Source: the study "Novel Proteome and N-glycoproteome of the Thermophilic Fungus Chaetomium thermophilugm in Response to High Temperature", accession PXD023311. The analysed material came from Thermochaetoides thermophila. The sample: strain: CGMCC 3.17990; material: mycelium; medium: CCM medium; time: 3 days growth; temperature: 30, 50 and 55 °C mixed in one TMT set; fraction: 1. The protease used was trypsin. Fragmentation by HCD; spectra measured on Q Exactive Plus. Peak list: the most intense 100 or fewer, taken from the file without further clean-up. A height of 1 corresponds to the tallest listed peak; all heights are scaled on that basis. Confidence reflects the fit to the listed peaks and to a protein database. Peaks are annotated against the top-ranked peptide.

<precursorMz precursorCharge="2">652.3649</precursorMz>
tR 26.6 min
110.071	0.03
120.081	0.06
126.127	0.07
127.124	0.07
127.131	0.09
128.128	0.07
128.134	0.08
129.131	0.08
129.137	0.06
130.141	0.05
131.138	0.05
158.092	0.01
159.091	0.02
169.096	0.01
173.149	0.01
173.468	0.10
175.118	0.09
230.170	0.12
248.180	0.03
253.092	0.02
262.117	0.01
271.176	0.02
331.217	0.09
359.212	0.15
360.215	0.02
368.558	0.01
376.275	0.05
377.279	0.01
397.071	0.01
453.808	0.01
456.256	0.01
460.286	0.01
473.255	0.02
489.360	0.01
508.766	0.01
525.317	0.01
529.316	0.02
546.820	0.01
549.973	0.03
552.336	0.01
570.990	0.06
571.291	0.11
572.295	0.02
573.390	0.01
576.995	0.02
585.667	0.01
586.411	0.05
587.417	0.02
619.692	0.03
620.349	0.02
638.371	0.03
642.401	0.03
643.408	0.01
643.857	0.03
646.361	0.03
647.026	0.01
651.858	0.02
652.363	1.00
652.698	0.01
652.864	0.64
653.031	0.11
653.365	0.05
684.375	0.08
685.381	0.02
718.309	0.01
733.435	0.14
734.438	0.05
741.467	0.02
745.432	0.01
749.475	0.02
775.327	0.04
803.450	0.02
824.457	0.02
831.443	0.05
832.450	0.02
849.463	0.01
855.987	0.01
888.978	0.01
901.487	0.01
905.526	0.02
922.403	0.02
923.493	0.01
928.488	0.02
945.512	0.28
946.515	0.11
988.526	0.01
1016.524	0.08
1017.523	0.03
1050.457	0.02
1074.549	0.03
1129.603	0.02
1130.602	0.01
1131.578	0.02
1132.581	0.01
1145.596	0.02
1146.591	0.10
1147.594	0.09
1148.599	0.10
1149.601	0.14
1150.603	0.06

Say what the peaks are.
y1 at 175.118; y5 at 620.349; y6 at 733.435; y8 at 945.512; y8++ at 473.255; b1 at 359.212; b3 at 571.291; b4 at 684.375; b5 at 831.443; b7 at 1016.524; b8 at 1129.603; y1-NH3 at 158.092; y2-NH3 at 271.176; y4-NH3 at 456.256; y8-NH3 at 928.488; a1 at 331.217; a5 at 803.450; a7 at 988.526; parent++ at 652.363; internal-FN at 262.117; imm F at 120.081; intact tag at 230.170; tag reporter at 126.127; tag reporter at 127.124; tag reporter at 127.131; tag reporter at 128.128; tag reporter at 128.134; tag reporter at 129.131; tag reporter at 129.137; tag reporter at 130.141; tag reporter at 131.138; b1 M+1 at 360.215; b3 M+1 at 572.295; parent++ M+1 at 652.864; parent++ M+2 at 653.365; b4 M+1 at 685.381; y6 M+1 at 734.438; b5 M+1 at 832.450; y8 M+1 at 946.515; b7 M+1 at 1017.523; b8 M+1 at 1130.602

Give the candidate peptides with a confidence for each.
- (tmt)-EPDIFNAIR - 99%

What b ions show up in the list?
b1, b3, b4, b5, b7 and b8.

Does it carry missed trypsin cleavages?
There are none.

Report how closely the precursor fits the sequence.
The m/z should be 652.3640 in theory, so the error is +1.3 ppm.